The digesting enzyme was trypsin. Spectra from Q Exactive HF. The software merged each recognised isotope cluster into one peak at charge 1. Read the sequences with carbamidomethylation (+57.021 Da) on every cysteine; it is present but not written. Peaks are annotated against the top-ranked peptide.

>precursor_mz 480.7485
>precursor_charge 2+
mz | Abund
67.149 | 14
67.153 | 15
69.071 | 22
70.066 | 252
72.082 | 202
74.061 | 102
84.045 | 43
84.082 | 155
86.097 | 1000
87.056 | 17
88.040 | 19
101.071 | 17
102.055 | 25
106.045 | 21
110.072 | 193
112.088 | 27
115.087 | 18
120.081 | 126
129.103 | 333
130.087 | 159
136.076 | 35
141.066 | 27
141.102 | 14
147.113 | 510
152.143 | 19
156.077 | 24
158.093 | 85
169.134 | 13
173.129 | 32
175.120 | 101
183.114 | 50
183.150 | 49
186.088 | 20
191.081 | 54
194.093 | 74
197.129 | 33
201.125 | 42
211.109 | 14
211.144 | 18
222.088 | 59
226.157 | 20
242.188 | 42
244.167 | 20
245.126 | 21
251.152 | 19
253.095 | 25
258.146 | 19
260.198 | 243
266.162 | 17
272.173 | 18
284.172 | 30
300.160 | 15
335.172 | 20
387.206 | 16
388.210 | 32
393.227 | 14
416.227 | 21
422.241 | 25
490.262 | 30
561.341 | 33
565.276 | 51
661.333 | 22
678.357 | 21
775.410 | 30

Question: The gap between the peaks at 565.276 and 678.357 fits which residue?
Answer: A residue mass of 113.084, that of leucine or isoleucine (L/I), matches the observed gap of 113.081.

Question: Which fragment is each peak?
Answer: 175.12 y1 +R; 393.23 y3 +AF; 565.28 y5 +GD; 678.36 y6 +L; 775.41 y7 +P; 388.21 y7++; 186.09 b2 +NA; 661.33 y6-NH3; 87.06 a1; 158.09 a2; 70.07 imm(P); 86.10 imm(L/I); 88.04 imm(D); 112.09 imm(R-NH3); 120.08 imm(F)

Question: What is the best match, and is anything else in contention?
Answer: NAPLGDAFR (fairly confident, 95%)

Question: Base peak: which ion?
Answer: mz=86.097; ion=imm(L/I); description=the immonium ion of leucine or isoleucine

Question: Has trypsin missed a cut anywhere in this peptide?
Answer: The peptide contains none.

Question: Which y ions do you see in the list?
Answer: y1, y3, y5, y6 and y7.

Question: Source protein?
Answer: ATP-binding protein (SRIMR7_26310, A0ABY3Z830), residues 91 to 99.